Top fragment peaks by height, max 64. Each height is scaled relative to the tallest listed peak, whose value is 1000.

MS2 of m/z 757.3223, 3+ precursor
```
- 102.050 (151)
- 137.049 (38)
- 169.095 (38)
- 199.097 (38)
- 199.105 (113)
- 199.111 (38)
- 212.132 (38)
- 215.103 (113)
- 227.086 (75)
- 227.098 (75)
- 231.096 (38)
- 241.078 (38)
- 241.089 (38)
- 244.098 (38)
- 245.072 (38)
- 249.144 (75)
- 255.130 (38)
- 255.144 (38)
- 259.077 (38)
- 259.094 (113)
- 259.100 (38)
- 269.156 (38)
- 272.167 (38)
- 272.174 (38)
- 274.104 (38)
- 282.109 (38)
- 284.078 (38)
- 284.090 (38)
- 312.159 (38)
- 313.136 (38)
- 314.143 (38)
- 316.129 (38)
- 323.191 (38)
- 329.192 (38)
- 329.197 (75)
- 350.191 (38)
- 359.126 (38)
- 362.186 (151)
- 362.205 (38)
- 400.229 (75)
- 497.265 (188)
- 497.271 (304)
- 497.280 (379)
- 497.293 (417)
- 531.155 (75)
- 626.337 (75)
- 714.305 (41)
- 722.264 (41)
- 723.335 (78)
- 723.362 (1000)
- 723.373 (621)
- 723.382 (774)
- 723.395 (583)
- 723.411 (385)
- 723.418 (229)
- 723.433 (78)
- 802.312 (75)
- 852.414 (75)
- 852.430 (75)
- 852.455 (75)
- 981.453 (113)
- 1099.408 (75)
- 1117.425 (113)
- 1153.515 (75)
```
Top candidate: VDAGDGDDGWEGDEEPEPAGPR
Assignment confidence: fairly high
Modified residues: none
Formula: C93H132N26O41
Calculated monoisotopic mass: 2268.9043 Da
Precursor error: +17.9 ppm
Backbone bonds with an ion: 10 of 21
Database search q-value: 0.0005
Source protein: SET domain-containing protein (CHLRE_07g334250v5, A0A2K3DK27)
Location: 352-373
Species: Chlamydomonas reinhardtii
Measured neutral mass: 2268.945 Da
Annotation:
215.103 b2
249.144 y5++
255.144 y2-NH3
272.174 y2
329.192 y3
362.186 y7++
400.229 y4
497.280 y5
626.337 y6
723.382 y7
852.414 y8
981.453 y9
1099.408 b11-H2O
1117.425 b11
1153.515 y11

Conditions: The sample originates from Chlamydomonas reinhardtii. For digestion, trypsin was used. Recorded on TripleTOF 5600.